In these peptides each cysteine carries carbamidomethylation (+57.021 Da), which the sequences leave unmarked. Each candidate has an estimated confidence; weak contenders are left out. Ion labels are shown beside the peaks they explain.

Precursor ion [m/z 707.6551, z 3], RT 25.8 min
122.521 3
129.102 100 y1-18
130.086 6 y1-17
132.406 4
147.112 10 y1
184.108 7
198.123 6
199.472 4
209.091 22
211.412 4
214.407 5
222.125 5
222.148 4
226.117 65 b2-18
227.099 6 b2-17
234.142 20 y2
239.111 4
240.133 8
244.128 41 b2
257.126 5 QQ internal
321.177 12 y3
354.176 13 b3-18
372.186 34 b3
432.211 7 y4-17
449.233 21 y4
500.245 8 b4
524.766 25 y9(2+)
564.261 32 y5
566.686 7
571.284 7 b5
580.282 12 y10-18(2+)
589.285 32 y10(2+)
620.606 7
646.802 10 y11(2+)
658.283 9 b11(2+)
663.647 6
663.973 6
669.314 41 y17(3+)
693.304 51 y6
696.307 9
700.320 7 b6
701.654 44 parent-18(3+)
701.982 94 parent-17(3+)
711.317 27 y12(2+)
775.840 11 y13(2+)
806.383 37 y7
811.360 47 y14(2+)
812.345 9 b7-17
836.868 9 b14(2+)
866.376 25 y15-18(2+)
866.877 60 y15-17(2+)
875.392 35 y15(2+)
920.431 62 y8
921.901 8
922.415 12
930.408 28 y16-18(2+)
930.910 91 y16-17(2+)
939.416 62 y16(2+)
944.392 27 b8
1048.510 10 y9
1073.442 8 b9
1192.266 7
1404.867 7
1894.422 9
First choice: DKQQAEEN(deam)EKNLEDQSSK (prob. 99%)
Elemental formula: C84H137N25O39
Calculated monoisotopic mass: 2119.9506 Da
Intensity explained: 89%
Cleavages seen: 17 of 17
Taxon: Homo sapiens
Precursor neutral mass: 2119.943 Da

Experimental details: Material from Homo sapiens was analysed. Peptides were produced with trypsin as the protease. The experiment used HCD for fragmentation.